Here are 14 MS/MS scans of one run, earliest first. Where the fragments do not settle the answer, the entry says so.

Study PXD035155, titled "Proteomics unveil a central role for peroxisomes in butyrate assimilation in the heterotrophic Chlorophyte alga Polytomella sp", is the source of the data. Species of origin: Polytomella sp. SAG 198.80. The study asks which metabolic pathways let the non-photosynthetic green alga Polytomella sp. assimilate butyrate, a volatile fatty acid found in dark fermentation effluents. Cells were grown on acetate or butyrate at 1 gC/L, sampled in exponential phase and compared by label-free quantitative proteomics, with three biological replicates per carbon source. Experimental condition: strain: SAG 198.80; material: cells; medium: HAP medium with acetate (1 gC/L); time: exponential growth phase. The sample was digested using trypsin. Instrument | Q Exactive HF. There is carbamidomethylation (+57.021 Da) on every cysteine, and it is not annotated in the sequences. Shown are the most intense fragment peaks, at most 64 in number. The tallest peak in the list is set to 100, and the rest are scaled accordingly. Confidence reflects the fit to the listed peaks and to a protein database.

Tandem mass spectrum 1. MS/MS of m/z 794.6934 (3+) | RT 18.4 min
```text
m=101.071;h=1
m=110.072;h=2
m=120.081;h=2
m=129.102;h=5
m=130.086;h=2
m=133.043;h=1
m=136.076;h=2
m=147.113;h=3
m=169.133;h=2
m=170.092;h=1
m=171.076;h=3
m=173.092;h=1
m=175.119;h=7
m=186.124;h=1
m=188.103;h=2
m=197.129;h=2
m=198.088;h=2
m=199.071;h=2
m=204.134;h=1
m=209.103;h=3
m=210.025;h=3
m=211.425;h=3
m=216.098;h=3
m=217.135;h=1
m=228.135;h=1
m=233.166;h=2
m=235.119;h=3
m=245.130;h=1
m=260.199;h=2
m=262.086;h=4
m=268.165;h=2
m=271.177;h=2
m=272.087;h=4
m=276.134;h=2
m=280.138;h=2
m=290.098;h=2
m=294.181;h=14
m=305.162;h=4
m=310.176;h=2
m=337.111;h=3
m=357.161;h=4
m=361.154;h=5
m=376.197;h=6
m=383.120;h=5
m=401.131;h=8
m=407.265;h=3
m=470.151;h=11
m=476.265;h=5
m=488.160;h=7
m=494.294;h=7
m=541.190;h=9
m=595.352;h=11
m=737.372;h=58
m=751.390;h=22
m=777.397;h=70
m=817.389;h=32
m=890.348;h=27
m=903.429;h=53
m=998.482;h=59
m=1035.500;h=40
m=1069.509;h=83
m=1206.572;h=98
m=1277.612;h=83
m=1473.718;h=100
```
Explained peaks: [(1473.718, "y14"), (1206.572, "y11"), (1277.612, "y12"), (1069.509, "y10"), (998.482, "y9"), (737.372, "y14^2+"), (903.429, "y17^2+"), (817.389, "y15^2+"), (294.181, "y2"), (595.352, "y5"), (401.131, "b4-NH3"), (488.160, "b5-NH3"), (494.294, "y4"), (129.102, "y1-H2O"), (476.265, "int. PVAHA"), (262.086, "int. TC"), (272.087, "int. SSD-H2O"), (357.161, "int. CPV"), (147.113, "y1"), (407.265, "y3"), (216.098, "b2"), (209.103, "int. AH"), (120.081, "immonium F"), (169.133, "int. PV-CO"), (198.088, "b2-H2O"), (110.072, "immonium H"), (199.071, "b2-NH3"), (130.086, "y1-NH3"), (268.165, "int. PVA"), (197.129, "int. PV"), (188.103, "a2"), (290.098, "int. SSD"), (280.138, "int. AHA"), (101.071, "a1"), (133.043, "immonium C(cam)"), (173.092, "int. AT"), (204.134, "y3^2+")]
Top candidate: QSSDSAATCPVAHASSNDTSLFK via the M+1 peak
Match probability: 99%
Next best: none found
Calculated monoisotopic mass: 2380.0601 Da; Backbone bonds with an ion: 13 of 22; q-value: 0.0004; Residues the ladder does not order: Q1-S2, S3-A6, A7-T8, P10-V11, S15-D18

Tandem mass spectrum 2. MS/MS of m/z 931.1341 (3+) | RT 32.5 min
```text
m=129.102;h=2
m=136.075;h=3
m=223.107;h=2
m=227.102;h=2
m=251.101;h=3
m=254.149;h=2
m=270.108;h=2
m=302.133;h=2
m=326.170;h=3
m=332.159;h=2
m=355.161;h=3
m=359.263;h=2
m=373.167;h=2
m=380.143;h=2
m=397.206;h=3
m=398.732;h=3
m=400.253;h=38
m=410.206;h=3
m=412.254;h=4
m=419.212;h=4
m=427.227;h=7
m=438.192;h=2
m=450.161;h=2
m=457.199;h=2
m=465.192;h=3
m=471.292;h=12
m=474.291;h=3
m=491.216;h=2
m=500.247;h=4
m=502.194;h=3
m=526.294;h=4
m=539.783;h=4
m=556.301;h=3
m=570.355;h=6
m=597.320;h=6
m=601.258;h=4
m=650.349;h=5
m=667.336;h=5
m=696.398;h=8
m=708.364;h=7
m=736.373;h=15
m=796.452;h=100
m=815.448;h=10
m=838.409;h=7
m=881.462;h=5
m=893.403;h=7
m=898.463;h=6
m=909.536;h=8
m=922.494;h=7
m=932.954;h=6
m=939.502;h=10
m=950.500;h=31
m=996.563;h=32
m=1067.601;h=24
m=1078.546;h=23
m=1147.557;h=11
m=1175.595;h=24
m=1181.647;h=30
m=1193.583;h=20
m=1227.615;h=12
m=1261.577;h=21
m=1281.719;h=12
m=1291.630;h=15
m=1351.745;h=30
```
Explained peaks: [(950.500, "b8"), (1175.595, "y10"), (1078.546, "b9"), (1193.583, "b10"), (736.373, "b6"), (815.448, "y7"), (539.783, "b9^2+"), (500.247, "b4"), (419.212, "b7^2+"), (474.291, "y4"), (410.206, "b7-H2O^2+"), (136.075, "immonium Y"), (129.102, "y1-H2O"), (359.263, "y3"), (457.199, "int. NNID")]
Top candidate: IDDRHVTIQN[Deamidated]GTTYSCINNIDVLK via the M+1 peak
Match probability: 75%
Next best: IDDRHVTIQNGTTYSCINNIDVLK via the M+2 peak 15%

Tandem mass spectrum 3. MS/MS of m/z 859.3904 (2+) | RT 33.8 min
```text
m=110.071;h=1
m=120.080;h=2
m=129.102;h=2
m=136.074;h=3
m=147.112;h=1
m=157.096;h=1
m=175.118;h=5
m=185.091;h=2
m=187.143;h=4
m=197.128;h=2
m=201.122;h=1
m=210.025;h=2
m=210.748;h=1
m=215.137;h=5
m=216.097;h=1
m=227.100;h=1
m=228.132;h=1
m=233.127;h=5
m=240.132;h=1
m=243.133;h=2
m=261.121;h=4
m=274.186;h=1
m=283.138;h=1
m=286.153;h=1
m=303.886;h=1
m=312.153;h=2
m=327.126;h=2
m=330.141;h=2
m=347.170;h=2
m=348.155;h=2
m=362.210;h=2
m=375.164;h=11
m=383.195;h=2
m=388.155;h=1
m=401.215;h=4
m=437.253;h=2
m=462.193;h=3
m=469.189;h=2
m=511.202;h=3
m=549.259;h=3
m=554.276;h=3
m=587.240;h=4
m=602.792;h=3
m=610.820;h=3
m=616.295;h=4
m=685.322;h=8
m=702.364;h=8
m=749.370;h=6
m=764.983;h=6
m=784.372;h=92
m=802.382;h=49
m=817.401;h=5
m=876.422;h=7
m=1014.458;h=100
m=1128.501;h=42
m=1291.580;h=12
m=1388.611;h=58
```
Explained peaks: [(1014.458, "y7"), (1388.611, "y10"), (802.382, "y5"), (1128.501, "y8"), (1291.580, "y9"), (375.164, "int. PYN"), (215.137, "a2"), (233.127, "int. PY-CO"), (175.118, "y1"), (261.121, "int. PY"), (587.240, "int. PYNPD"), (462.193, "int. SPYN"), (136.074, "immonium Y"), (330.141, "int. SPY-H2O"), (348.155, "int. SPY"), (312.153, "b3-H2O"), (327.126, "int. NPD"), (437.253, "y3"), (243.133, "b2"), (185.091, "int. SP"), (157.096, "int. SP-CO"), (201.122, "int. LS"), (274.186, "y2")]
Top candidate: ELSPYNPDW[Oxidation]YYVR
Match probability: 65%
Next best: none found

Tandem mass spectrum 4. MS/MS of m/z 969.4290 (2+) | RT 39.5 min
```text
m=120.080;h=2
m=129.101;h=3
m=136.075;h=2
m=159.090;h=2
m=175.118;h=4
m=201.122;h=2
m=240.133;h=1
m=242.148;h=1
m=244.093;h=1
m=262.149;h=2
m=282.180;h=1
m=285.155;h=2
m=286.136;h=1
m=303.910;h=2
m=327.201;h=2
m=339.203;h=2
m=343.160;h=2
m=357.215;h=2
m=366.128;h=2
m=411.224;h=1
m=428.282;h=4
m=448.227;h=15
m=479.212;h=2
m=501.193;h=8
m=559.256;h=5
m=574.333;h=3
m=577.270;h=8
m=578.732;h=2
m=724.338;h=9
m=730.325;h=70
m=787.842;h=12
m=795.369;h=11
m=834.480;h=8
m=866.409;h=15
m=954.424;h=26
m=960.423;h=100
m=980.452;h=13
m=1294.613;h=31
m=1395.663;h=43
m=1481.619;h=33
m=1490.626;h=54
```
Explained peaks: [(960.423, "precursor-H2O^2+"), (1490.626, "b13"), (866.409, "y7"), (448.227, "y3"), (980.452, "y8"), (787.842, "y13^2+"), (795.369, "y6"), (724.338, "y5"), (501.193, "b4"), (577.270, "y4"), (559.256, "y4-H2O"), (175.118, "y1"), (262.149, "y2"), (136.075, "immonium Y"), (201.122, "b2"), (159.090, "immonium W"), (120.080, "immonium F"), (242.148, "int. LQ"), (244.093, "int. EN")]
Top candidate: LSYDLQSENAAFEWSR plus a sodium ion in place of a proton (+21.982 Da), site not determined
Match probability: 90%
Next best: none found

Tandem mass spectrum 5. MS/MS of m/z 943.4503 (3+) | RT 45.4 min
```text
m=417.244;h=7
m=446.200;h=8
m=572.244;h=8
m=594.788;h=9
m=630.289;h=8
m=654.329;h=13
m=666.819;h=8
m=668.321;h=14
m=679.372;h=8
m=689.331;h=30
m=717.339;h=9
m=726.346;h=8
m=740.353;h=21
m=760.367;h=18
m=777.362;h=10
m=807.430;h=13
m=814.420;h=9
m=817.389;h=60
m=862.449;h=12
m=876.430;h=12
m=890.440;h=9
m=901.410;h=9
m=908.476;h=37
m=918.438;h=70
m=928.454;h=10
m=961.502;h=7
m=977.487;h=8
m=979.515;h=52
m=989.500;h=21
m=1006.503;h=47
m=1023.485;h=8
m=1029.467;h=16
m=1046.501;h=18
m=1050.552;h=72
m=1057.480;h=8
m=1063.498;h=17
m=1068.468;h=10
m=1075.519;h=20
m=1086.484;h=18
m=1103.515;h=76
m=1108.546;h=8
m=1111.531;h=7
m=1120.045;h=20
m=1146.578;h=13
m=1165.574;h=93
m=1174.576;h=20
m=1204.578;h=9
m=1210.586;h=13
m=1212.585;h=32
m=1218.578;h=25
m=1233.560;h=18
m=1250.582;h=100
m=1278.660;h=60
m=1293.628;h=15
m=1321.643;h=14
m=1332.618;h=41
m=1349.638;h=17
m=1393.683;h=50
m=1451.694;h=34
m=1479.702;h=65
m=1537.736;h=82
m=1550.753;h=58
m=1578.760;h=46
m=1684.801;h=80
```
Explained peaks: nothing assigned
Top candidate: not identified

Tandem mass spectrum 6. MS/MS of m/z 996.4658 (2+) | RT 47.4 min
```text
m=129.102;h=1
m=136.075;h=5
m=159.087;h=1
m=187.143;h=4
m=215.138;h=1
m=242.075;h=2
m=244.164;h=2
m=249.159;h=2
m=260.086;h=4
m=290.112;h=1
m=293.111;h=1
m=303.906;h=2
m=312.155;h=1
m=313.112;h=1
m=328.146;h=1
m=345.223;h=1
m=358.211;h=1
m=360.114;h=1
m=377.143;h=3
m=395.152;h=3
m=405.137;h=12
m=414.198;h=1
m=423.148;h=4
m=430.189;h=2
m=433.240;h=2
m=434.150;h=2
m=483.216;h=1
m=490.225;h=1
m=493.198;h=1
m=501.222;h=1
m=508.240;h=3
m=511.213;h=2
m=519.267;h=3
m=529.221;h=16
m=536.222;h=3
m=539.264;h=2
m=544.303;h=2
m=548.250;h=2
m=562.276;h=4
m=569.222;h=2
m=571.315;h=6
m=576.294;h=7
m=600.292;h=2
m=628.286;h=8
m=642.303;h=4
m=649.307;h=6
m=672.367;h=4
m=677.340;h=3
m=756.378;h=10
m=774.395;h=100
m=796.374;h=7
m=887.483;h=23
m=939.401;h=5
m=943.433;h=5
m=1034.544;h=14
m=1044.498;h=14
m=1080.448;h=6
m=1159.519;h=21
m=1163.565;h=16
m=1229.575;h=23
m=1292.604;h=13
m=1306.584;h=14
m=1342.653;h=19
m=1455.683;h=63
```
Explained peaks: [(774.395, "y8"), (1455.683, "y13"), (887.483, "y9"), (529.221, "int. PTGGTD"), (1034.544, "y10"), (405.137, "b4-H2O"), (756.378, "y8-H2O"), (576.294, "y6"), (136.075, "immonium Y"), (260.086, "b3"), (423.148, "b4"), (395.152, "a4"), (677.340, "y7"), (519.267, "y5"), (569.222, "int. YEEF"), (242.075, "b3-H2O"), (293.111, "int. YE"), (414.198, "int. PTGGT"), (358.211, "int. FLP"), (129.102, "y1-H2O")]
Top candidate: DGSYIYEEFLPTGGTDVK via the M+1 peak
Match probability: 99%
Next best: none found
Calculated monoisotopic mass: 1989.9208 Da; Backbone bonds with an ion: 9 of 17; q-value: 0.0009; Residues the ladder does not order: D1-S3, Y6-E8, G14-K18

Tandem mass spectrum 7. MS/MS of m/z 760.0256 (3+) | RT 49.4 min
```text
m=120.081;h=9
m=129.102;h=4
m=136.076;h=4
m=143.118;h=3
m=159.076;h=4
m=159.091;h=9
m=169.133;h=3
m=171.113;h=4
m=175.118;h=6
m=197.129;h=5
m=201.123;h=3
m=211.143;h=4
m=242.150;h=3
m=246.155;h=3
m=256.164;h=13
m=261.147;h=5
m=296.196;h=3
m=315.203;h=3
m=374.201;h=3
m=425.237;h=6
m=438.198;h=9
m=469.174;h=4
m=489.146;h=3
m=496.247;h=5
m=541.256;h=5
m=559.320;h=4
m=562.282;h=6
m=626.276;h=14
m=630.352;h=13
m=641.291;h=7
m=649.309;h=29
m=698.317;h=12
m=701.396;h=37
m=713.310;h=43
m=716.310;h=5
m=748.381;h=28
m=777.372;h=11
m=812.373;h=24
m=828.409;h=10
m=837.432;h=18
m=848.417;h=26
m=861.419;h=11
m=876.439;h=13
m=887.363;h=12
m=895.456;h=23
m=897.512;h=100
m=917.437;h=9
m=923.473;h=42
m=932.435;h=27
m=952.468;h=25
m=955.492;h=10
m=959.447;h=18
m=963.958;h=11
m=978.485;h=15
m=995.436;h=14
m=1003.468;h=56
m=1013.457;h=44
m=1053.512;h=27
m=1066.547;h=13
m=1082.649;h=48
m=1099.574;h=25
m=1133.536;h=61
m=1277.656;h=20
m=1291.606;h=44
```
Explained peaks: [(1133.536, "b11"), (713.310, "y7"), (649.309, "y7-CH4SO"), (748.381, "y8-CH4SO"), (812.373, "y8"), (959.447, "y9"), (626.276, "y6"), (995.436, "y18-NH3^2+"), (876.439, "b9"), (777.372, "b8"), (438.198, "y4"), (120.081, "immonium F"), (159.091, "immonium W"), (425.237, "int. PVVE"), (562.282, "y6-CH4SO"), (129.102, "y1-H2O"), (159.076, "b2"), (374.201, "y4-CH4SO"), (242.150, "int. ALG"), (296.196, "int. PVV")]
Top candidate: SALGTEPVVEQWFVSSTGSM[Oxidation]K, carrying a sodium ion in place of a proton (+21.982 Da) at an undetermined site
Match probability: 40%
Next best: none found

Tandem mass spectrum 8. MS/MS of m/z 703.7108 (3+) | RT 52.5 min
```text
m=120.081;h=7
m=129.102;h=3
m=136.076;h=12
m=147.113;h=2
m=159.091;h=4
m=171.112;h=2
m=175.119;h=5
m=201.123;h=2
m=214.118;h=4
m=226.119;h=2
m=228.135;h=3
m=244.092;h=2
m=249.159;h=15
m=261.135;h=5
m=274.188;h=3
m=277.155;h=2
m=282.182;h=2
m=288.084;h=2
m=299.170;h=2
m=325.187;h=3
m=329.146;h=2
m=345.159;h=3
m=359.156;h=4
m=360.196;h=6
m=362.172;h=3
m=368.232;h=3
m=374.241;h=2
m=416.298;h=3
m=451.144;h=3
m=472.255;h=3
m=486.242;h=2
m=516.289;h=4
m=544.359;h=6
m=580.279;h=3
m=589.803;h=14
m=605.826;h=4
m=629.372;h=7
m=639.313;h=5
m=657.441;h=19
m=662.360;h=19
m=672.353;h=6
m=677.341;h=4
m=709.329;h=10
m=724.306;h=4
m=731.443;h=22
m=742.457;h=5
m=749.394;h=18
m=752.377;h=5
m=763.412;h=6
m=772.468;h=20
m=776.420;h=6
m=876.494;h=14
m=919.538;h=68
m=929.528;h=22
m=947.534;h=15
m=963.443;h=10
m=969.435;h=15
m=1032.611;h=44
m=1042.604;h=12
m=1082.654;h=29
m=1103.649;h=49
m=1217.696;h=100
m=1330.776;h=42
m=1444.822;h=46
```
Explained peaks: [(1217.696, "y10"), (919.538, "y7"), (1103.649, "y9"), (1444.822, "y12"), (1032.611, "y8"), (1330.776, "y11"), (772.468, "y6"), (657.441, "y5"), (249.159, "a2"), (136.076, "immonium Y"), (120.081, "immonium F"), (544.359, "y4"), (175.119, "y1"), (214.118, "int. VN"), (228.135, "int. NL"), (416.298, "y3"), (451.144, "int. YGDD"), (288.084, "int. GDD"), (299.170, "int. LNA"), (277.155, "b2"), (329.146, "int. DVN")]
Top candidate: LYGDDVNLNALFDIQIKR via the M+2 peak
Match probability: 98%
Next best: none found
Calculated monoisotopic mass: 2106.1110 Da; Backbone bonds with an ion: 12 of 17; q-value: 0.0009; Residues the ladder does not order: L1-Y2, G3-V6, I16-K17

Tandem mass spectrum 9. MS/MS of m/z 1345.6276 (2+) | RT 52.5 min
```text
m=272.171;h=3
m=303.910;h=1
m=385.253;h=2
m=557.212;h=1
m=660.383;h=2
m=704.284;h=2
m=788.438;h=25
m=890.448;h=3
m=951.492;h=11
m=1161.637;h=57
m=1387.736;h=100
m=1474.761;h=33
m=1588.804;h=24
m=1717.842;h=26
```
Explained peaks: [(1387.736, "y12"), (1161.637, "y10"), (1474.761, "y13"), (1717.842, "y15"), (788.438, "y7"), (1588.804, "y14"), (951.492, "y8"), (272.171, "y2"), (660.383, "y5"), (385.253, "y3")]
Top candidate: AYN[Deamidated]GFGTNFENSPEPLYGAQFLPR
Match probability: 60%
Next best: AYNGFGTNFENSPEPLYGAQFLPR via the M+1 peak 20%; AYNGFGTN[Deamidated]FENSPEPLYGAQFLPR 10%

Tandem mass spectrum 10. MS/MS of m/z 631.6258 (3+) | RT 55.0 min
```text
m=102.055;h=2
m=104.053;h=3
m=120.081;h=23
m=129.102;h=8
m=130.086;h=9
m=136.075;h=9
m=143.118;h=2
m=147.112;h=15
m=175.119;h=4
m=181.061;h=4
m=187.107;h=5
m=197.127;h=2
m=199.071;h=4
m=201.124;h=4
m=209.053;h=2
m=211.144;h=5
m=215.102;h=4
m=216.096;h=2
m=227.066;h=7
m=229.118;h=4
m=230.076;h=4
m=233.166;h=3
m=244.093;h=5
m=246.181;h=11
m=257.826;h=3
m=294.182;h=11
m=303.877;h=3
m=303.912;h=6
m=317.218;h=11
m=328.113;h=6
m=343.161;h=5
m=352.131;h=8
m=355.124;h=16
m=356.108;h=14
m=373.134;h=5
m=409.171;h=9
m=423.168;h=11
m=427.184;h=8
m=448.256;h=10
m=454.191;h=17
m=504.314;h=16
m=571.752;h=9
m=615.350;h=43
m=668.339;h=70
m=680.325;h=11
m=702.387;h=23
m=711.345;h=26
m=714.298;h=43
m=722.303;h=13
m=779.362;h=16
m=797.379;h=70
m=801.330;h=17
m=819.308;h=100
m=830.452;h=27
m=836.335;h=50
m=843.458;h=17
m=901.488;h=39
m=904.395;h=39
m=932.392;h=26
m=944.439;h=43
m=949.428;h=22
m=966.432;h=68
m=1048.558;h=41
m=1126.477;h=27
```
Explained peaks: [(819.308, "b7-NH3"), (797.379, "y7"), (668.339, "y6"), (836.335, "b7"), (944.439, "y8"), (932.392, "b8-NH3"), (711.345, "y12^2+"), (120.081, "immonium F"), (949.428, "b8"), (454.191, "b4-H2O"), (779.362, "y7-H2O"), (355.124, "b3-H2O"), (147.112, "y1"), (356.108, "b3-NH3"), (722.303, "b6"), (246.181, "y2"), (317.218, "y3"), (423.168, "int. GYMA"), (448.256, "y4"), (136.075, "immonium Y"), (130.086, "y1-NH3"), (352.131, "int. GYM"), (129.102, "y1-H2O"), (227.066, "b2-NH3"), (373.134, "b3"), (244.093, "b2"), (229.118, "int. EV"), (201.124, "int. EV-CO"), (104.053, "immonium M"), (102.055, "immonium E"), (216.096, "a2")]
Top candidate: QDEVLDNIFEGYMAVK and a sodium ion in place of a proton (+21.982 Da), position not fixed by the fragments
Match probability: 90%
Next best: none found

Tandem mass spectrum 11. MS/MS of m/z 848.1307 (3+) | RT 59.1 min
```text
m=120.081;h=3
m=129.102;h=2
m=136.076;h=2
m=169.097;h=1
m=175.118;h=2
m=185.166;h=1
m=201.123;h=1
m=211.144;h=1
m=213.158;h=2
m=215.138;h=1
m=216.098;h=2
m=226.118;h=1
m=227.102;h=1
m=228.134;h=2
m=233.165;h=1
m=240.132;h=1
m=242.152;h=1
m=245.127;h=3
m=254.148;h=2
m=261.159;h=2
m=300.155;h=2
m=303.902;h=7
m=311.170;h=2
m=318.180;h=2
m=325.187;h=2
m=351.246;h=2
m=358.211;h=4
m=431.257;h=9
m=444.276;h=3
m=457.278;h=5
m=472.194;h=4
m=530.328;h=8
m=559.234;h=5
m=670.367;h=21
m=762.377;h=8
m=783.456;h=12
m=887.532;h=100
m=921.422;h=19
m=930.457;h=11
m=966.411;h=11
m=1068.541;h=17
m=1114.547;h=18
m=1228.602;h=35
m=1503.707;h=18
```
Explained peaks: [(887.532, "y8"), (1228.602, "b11"), (670.367, "b6"), (1114.547, "b10"), (783.456, "b7"), (431.257, "y4"), (530.328, "y5"), (457.278, "int. VPFL"), (358.211, "int. PFL"), (120.081, "immonium F"), (444.276, "y8^2+"), (245.127, "int. PF"), (261.159, "y2"), (129.102, "y1-H2O"), (300.155, "int. LD[Methyl]G"), (216.098, "int. SQ"), (325.187, "int. QVP"), (213.158, "int. LV"), (318.180, "y3"), (228.134, "int. NL"), (240.132, "b2-H2O"), (185.166, "int. LV-CO"), (201.123, "int. LS")]
Top candidate: KELD[Methyl]GLLSDENLSQVPFLVLGNK
Match probability: 15%
Next best: KE[Methyl]LDGLLSDENLSQVPFLVLGNK 15%; K[Methyl]ELDGLLSDENLSQVPFLVLGNK 5%

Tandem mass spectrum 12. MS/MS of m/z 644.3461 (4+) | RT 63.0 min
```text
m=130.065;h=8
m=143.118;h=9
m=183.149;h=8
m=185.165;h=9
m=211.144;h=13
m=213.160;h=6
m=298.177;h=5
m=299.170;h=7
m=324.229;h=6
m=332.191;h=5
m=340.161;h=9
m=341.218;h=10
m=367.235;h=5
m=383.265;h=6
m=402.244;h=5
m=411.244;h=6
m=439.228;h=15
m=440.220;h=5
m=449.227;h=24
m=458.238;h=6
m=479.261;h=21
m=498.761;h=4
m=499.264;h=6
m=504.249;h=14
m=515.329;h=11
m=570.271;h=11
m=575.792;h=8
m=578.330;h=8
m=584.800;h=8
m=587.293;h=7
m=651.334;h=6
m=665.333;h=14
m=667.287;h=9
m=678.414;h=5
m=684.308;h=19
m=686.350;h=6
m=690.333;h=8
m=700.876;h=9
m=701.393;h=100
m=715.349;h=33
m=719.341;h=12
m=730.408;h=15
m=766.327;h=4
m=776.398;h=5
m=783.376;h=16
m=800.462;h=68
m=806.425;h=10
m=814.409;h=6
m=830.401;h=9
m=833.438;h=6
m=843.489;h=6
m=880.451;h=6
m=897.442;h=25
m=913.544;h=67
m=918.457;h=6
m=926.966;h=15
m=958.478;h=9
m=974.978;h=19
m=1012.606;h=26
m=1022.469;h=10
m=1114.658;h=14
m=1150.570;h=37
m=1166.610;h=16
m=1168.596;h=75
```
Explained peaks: [(1168.596, "y10"), (479.261, "y4"), (439.228, "int. PGGGAV"), (341.218, "b3"), (185.165, "a2"), (340.161, "int. PGGGA"), (830.401, "y7"), (584.800, "y10^2+"), (578.330, "y5"), (575.792, "y10-H2O^2+"), (299.170, "int. QIG"), (918.457, "y18-H2O^2+"), (213.160, "b2"), (332.191, "y3")]
Top candidate: LVQIGIPGGGAVMNVPLQDLVFGQK, carrying an aluminium ion in place of three protons (+23.958 Da) at an undetermined site
Match probability: 40%
Next best: none found

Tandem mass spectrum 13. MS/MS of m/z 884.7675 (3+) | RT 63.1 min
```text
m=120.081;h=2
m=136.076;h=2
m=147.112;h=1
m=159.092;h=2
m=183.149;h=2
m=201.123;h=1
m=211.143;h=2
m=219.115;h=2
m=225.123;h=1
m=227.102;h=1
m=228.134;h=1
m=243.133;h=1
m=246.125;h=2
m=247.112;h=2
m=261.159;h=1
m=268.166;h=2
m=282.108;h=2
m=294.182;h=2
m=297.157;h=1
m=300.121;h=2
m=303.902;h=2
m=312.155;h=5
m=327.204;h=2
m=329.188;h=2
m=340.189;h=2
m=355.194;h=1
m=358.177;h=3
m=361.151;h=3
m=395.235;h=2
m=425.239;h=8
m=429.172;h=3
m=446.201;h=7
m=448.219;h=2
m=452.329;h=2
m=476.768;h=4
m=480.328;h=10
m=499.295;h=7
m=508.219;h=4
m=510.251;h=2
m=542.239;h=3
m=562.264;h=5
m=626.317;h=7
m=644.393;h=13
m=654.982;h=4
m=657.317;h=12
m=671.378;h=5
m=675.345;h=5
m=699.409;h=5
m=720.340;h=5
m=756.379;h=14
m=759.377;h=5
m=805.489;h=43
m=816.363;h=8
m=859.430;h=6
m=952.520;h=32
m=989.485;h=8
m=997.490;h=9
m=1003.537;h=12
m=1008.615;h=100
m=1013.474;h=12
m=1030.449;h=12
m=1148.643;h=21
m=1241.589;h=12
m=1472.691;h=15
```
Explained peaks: [(805.489, "b7"), (952.520, "b8"), (756.379, "y6"), (1241.589, "y10"), (1013.474, "y8"), (657.317, "y5"), (480.328, "b4"), (989.485, "b17-NH3^2+"), (476.768, "b8^2+"), (510.251, "y4"), (395.235, "y3"), (452.329, "a4"), (120.081, "immonium F"), (294.182, "y2"), (247.112, "y4-NH3^2+"), (147.112, "y1")]
Top candidate: RPLIPLDM[Oxidation]PMTEEVQEVFDTFK via the M+1 peak
Match probability: 98%
Next best: none found
Calculated monoisotopic mass: 2650.3023 Da; Backbone bonds with an ion: 11 of 21; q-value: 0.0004; Residues the ladder does not order: R1-I4, P5-D7, P9-E12, E13-V14, Q15-E16

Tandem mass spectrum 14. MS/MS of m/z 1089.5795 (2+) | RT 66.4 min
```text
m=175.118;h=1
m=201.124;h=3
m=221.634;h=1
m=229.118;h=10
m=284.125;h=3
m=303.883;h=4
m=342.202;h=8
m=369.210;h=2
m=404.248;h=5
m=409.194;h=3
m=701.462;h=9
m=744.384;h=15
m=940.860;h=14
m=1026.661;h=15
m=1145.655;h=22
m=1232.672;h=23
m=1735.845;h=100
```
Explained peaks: [(1735.845, "y17"), (1232.672, "y12"), (1145.655, "y11"), (229.118, "b2"), (701.462, "y7"), (342.202, "b3"), (404.248, "y4"), (201.124, "a2")]
Top candidate: DLIVPSDGFSSIEDALLGLSK via the M+2 peak
Match probability: 90%
Next best: none found
Calculated monoisotopic mass: 2175.1311 Da; Backbone bonds with an ion: 7 of 20; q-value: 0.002; Residues the ladder does not order: D1-L2, P5-F9, S11-D14, A15-L17, G18-K21